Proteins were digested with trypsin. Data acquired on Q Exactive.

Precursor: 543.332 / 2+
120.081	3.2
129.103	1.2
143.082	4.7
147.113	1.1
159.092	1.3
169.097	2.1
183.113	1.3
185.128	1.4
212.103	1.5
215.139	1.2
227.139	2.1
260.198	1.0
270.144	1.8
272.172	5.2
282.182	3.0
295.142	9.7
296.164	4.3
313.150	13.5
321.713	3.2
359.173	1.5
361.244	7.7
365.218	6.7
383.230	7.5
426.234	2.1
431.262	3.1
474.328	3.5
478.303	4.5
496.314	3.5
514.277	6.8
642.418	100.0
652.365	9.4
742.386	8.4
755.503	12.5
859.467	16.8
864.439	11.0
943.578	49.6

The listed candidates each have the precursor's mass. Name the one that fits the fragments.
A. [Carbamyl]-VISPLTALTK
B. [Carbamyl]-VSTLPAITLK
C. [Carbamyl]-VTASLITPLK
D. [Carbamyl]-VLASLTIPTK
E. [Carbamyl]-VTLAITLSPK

Answer: B
Number of matched b and y ions: 4 for A, 9 for B, 4 for C, 3 for D and 3 for E.

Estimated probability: 90%
Peak annotations:
147.113,y1
260.198,y2
361.244,y3
474.328,y4
642.418,y6
321.713,y6++
755.503,y7
943.578,y9
143.082,b1
129.103,y1-H2O
212.103,b2-H2O
313.150,b3-H2O
426.234,b4-H2O
169.097,internal-PA
185.128,internal-AI
215.139,internal-TL
282.182,internal-LPA
383.230,internal-TLPA
496.314,internal-PAITL